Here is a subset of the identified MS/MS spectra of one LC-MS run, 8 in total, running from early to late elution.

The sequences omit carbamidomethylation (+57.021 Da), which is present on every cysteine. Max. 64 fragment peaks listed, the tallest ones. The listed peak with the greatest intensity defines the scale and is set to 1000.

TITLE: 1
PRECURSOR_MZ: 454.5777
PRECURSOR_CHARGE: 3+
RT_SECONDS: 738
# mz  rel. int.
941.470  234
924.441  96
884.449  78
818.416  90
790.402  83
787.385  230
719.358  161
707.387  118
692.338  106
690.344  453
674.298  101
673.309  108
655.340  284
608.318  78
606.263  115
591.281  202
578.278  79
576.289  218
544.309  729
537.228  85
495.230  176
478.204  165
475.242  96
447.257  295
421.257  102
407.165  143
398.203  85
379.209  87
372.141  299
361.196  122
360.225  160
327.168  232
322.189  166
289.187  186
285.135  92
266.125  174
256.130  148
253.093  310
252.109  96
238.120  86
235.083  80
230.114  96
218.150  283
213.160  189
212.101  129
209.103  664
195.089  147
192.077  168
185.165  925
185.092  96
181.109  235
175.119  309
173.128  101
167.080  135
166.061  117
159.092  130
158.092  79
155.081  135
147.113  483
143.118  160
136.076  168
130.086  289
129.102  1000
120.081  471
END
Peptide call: VIAHGPDQPSAAAK (firm)
Mass error: +1.0 ppm; Cleavages seen: 9 of 13; Source protein: Pyruvate carboxylase (PYC, Q8JHF6); Residues: 429-442
Annotated peaks:
mz,ion
129.102,y_1-H2O
130.086,y_1-NH3
147.113,y_1
185.165,a_2
212.101,SAA-H2O internal
213.160,b_2
218.150,y_2
230.114,SAA internal
238.120,PSA-H2O internal
256.130,PSA internal
266.125,AHG internal
289.187,y_3
322.189,IAH internal
327.168,PSAA internal
360.225,y_4
379.209,IAHG internal
398.203,PSAAA internal
407.165,HGPD internal
421.257,b_4
447.257,y_5
544.309,y_6
655.340,y_7-NH3
818.416,b_8
884.449,y_9
924.441,y_10-NH3
941.470,y_10

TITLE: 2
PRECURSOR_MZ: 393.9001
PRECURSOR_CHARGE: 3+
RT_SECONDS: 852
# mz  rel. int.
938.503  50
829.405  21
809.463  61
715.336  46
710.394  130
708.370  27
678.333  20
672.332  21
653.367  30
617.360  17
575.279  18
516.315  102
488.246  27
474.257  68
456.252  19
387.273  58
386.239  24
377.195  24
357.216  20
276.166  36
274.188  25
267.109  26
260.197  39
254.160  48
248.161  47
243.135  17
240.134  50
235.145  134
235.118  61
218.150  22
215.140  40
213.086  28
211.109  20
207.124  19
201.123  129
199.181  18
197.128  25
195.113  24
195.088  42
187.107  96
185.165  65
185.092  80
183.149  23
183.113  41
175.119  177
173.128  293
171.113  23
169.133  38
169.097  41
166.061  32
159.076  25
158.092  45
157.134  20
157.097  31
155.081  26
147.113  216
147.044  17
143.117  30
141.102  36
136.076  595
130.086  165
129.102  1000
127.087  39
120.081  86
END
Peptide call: IKEVGHELVR (good)
Mass error: +1.1 ppm; Cleavages seen: 8 of 9; Source protein: Peroxisomal multifunctional enzyme type 2 (HSD17B4, O42484); Residues: 634-643
Annotated peaks:
mz,ion
158.092,y_1-NH3
175.119,y_1
274.188,y_2
387.273,y_3
516.315,y_4
653.367,y_5
710.394,y_6
809.463,y_7
938.503,y_8

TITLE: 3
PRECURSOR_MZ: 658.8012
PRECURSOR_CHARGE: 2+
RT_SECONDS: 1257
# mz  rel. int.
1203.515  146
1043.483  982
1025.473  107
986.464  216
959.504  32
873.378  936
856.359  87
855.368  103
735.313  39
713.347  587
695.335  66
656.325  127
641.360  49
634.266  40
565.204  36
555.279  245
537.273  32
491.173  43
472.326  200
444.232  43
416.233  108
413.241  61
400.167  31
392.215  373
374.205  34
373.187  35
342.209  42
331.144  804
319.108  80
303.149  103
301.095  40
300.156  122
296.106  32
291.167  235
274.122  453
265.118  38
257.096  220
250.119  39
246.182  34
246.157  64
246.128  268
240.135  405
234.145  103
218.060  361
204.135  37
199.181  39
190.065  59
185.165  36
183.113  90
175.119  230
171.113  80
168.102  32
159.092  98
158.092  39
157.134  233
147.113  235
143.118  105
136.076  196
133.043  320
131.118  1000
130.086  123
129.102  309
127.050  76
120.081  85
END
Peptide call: LCGLCGTYTGSK (firm)
Mass error: -1.7 ppm; Cleavages seen: 11 of 11
Annotated peaks:
mz,ion
129.102,y_1-H2O
130.086,y_1-NH3
133.043,immonium C(cam)
136.076,immonium Y
143.118,GL-CO internal
147.113,y_1
171.113,GL internal
190.065,CG-CO internal
218.060,CG internal
234.145,y_2
246.128,a_2
265.118,TY internal
274.122,b_2
291.167,y_3
301.095,CGT-H2O internal
303.149,a_3
319.108,CGT internal
331.144,b_3
374.205,y_4-H2O
392.215,y_4
416.233,a_4
444.232,b_4
491.173,CGLC internal
555.279,y_5
656.325,y_6
695.335,y_7-H2O
713.347,y_7
855.368,y_8-H2O
856.359,y_8-NH3
873.378,y_8
986.464,y_9
1025.473,y_10-H2O
1043.483,y_10
1203.515,y_11

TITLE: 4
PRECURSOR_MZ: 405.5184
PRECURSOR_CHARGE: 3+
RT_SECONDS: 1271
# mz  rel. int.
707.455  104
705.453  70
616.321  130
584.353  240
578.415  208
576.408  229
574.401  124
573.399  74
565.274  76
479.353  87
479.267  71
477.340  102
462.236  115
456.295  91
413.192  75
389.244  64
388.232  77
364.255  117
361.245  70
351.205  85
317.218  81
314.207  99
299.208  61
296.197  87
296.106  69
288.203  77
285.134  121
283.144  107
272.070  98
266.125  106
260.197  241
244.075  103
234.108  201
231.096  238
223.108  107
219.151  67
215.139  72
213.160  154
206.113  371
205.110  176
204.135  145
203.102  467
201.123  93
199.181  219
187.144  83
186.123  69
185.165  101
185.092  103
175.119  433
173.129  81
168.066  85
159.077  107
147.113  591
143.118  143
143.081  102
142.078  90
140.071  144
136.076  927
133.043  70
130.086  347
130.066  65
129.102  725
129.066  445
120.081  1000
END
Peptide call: QCYFHQFGK (firm)
Mass error: -0.4 ppm; Cleavages seen: 5 of 8; Source protein: Amino acid transporter heavy chain SLC3A1 (SLC3A1, E1C011); Residues: 271-279
Annotated peaks:
mz,ion
120.081,immonium F
129.102,y_1-H2O
130.086,y_1-NH3
133.043,immonium C(cam)
136.076,immonium Y
147.113,y_1
186.123,y_2-H2O
204.135,y_2
272.070,b_2-NH3
351.205,y_3
413.192,FHQ internal
462.236,y_4-NH3
479.267,y_4
616.321,y_5

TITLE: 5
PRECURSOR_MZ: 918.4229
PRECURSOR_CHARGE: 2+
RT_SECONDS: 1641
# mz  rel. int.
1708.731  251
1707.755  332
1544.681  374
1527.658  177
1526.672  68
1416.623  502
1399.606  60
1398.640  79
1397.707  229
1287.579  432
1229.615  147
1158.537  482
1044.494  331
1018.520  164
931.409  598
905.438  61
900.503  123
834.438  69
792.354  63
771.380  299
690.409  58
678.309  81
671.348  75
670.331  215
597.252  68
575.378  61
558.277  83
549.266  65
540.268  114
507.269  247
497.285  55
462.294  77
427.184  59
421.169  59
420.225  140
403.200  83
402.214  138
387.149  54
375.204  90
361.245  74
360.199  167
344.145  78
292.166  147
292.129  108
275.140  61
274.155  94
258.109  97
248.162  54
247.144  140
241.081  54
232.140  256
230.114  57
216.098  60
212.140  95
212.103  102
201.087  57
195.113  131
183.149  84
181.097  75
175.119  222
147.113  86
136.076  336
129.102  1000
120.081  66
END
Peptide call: KYQEENLCTYFQGR (firm)
Mass error: +0.2 ppm; Cleavages seen: 13 of 13; Source protein: Tetraspanin (TSPAN8, E1C3Y3); Residues: 178-191
Annotated peaks:
mz,ion
120.081,immonium F
136.076,immonium Y
175.119,y_1
230.114,QE-CO internal
232.140,y_2
258.109,QE internal
274.155,b_2-H2O
275.140,b_2-NH3
292.129,YQ internal
292.166,b_2
360.199,y_3
387.149,QEE internal
402.214,b_3-H2O
403.200,b_3-NH3
420.225,b_3
507.269,y_4
549.266,b_4
670.331,y_5
678.309,b_5
771.380,y_6
792.354,b_6
905.438,b_7
931.409,y_7
1044.494,y_8
1158.537,y_9
1287.579,y_10
1399.606,y_11-NH3
1416.623,y_11
1526.672,y_12-H2O
1527.658,y_12-NH3
1544.681,y_12
1707.755,y_13

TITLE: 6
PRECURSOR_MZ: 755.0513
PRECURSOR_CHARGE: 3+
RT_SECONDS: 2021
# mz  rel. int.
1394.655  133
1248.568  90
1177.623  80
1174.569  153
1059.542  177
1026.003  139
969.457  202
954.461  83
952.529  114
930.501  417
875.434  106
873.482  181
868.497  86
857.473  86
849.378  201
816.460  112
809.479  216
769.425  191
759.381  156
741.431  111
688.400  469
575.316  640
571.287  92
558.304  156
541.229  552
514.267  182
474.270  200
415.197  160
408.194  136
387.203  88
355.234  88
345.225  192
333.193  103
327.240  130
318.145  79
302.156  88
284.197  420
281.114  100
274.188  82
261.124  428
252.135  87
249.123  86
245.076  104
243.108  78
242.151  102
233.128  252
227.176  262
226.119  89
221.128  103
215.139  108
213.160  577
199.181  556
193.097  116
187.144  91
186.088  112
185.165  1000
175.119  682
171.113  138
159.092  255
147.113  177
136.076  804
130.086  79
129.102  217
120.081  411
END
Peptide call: VIIGMMTPTTMYDVHELRR (good)
Mass error: -0.1 ppm; Cleavages seen: 6 of 18; Source protein: Annexin (ANXA4, A0A8V0Z731); Residues: 93-111
Annotated peaks:
mz,ion
136.076,immonium Y
175.119,y_1
185.165,a_2
213.160,b_2
302.156,IGM internal
759.381,y_12(2+)
809.479,y_6
875.434,y_14(2+)
969.457,y_16(2+)
1026.003,y_17(2+)
Probably co-isolated: LIGAPPGYVGYDEGGQLTEAVR (3+, m/z 754.72): b_2 227.176, y_2 274.188, b_3 284.197, y_3 345.225, b_4 355.234, y_4 474.270, y_5 575.316, y_6 688.400, b_8 769.425, y_7 816.460, b_9 868.497, y_8 873.482, y_9 930.501, y_10 1059.542, y_11 1174.569, y_13 1394.655

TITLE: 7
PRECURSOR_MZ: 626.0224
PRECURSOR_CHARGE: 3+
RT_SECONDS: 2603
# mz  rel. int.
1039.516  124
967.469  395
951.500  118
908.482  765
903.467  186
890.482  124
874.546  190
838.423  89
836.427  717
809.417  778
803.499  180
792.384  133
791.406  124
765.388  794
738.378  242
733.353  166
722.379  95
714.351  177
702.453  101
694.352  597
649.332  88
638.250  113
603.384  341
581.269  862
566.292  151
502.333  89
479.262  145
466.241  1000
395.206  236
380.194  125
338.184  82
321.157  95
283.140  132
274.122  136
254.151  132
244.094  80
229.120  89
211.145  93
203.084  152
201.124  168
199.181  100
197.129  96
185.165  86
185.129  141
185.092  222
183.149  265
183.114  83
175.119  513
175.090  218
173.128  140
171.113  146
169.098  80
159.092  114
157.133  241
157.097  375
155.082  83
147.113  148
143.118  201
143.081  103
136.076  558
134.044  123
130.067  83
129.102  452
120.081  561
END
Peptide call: KYTPQDVAVATVTTLLR (firm)
Mass error: -0.6 ppm; Cleavages seen: 8 of 16; Source protein: Fructose-bisphosphate aldolase B (ALDOB, P07341); Residues: 243-259
Annotated peaks:
mz,ion
136.076,immonium Y
175.119,y_1
502.333,y_4
603.384,y_5
702.453,y_6
733.353,b_6
803.499,y_7
874.546,y_8
903.467,b_8
Probably co-isolated: SPPGQVTAAVMAAIDAGYR (3+, m/z 625.65): b_2 185.092, y_2 338.184, y_3 395.206, y_4 466.241, b_6 566.292, y_5 581.269, y_6 694.352, b_8 738.378, y_7 765.388, b_9 809.417, y_8 836.427, b_10 908.482, y_9 967.469

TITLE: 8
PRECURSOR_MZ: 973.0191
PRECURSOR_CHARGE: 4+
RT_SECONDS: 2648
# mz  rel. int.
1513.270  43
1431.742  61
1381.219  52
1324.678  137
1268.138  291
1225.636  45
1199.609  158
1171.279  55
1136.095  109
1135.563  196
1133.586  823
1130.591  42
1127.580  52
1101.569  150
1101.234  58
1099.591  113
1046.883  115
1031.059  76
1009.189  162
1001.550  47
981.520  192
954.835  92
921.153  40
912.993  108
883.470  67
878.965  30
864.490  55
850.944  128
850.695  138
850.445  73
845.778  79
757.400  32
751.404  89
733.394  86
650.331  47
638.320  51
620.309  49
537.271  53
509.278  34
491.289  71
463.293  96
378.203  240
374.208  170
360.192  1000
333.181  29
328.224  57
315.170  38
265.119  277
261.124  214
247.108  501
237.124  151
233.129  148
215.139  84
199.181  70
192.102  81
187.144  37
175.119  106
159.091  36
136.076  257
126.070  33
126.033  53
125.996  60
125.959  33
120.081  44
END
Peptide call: YTLLPYLYTLLHEAHVHGSTVVRPVLHEFAQER (firm)
Mass error: -0.1 ppm; Cleavages seen: 18 of 32; Source protein: alpha-glucosidase (SI, A0A8V0X7U5); Residues: 1571-1603
Annotated peaks:
mz,ion
120.081,immonium F
136.076,immonium Y
175.119,y_1
187.144,TL-CO internal
215.139,TL internal
233.129,PY-CO internal
237.124,a_2
247.108,b_2-H2O
261.124,PY internal
265.119,b_2
328.224,TLL internal
360.192,b_3-H2O
374.208,LPY internal
378.203,b_3
463.293,a_4
491.289,b_4
537.271,PYLY internal
638.320,PYLYT internal
650.331,y_5
733.394,y_19(3+)
751.404,b_6
845.778,y_22(3+)
864.490,b_7
883.470,y_23(3+)
912.993,y_16(2+)
921.153,b_24(3+)
954.835,y_25(3+)
981.520,y_17(2+)
1009.189,y_26(3+)
1031.059,y_18(2+)
1046.883,y_27(3+)
1099.591,y_19(2+)
1101.234,y_28(3+)
1101.569,y_28(3+) 13C
1133.586,y_29(3+)
1171.279,y_30(3+)
1199.609,y_21(2+)
1225.636,y_10
1268.138,y_22(2+)
1324.678,y_23(2+)
1381.219,b_24(2+)
1431.742,y_25(2+)
1513.270,y_26(2+)

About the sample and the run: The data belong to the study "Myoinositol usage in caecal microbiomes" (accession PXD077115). This one is from Gallus gallus. The study asks how gut bacteria of laying hens use myo-inositol, using anaerobic enrichment cultures from ileal and caecal digesta of three hens grown in minimal medium without myo-inositol, with unlabelled myo-inositol or with 13C-labelled myo-inositol. Cultures were sampled over a 36 h time course for metaproteomics with protein stable-isotope probing and 13C-NMR metabolomics. Experimental condition: material: enrichment culture cell pellet from caecal digesta; treatment: 13C-labelled myo-inositol, 1 mM; dose: 1 mM; time: 8 hour incubation; medium: anaerobic minimal medium, 39 °C. The peptides result from digestion with trypsin. Instrument and fragmentation method: Q Exactive HF, HCD.